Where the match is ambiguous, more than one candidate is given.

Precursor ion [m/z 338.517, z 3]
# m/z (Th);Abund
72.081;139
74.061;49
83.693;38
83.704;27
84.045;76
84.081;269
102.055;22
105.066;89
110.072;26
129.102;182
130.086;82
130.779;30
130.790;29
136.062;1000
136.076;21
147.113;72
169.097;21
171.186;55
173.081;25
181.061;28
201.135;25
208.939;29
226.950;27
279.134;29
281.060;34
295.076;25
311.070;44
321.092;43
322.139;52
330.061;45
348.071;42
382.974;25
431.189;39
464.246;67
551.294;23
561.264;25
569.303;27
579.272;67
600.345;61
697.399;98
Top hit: SQTPERPAK
Reliability: 0.90
Modifications: none; Chemical formula: C42H72N14O15; Monoisotopic mass: 1012.5302 Da; Matched intensity: 29%; Bonds covered: 3 of 8; Precursor neutral mass: 1012.529 Da; Order not shown by the fragments: S1-T3, E5-A8
Explained peaks: y1 (147.113) | y1++ (74.061) | y5 (600.345) | y6 (697.399) | y1-H2O (129.102) | y1-NH3 (130.086) | Imm-E-H2O (84.045) | Imm-K-NH3 (84.081) | Imm-E (102.055)

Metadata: Source species: Homo sapiens. The sample: material: leukemic blasts; clinical group: acute myeloid leukemia; extract: MHC class I peptides. These peptides were analyzed without prior protease digestion. Acquisition instrument: Q Exactive HF.